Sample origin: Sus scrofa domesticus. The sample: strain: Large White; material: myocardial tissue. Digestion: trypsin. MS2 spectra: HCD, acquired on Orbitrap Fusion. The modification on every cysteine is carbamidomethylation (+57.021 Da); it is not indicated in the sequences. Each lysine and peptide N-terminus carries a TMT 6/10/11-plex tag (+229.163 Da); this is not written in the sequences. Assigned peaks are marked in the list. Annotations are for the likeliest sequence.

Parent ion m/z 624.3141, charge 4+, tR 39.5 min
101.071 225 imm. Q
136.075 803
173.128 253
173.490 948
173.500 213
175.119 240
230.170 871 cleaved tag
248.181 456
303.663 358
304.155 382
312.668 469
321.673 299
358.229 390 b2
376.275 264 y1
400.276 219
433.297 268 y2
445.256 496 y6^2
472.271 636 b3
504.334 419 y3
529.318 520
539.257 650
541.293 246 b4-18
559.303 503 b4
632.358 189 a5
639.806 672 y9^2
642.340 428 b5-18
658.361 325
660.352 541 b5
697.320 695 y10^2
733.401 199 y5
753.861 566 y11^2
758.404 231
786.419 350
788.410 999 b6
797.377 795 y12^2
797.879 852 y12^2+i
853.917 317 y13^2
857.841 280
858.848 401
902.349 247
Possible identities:
1. GANSTQLSIDNCDRNDAGK (0.99)
Mods: only the fixed ones
Precursor mass error: -0.4 ppm
Backbone bonds with an ion: 14 of 18
Neutral mass: 2493.227 Da
Order taken from the database: G1-A2, N11-D13, N15-D16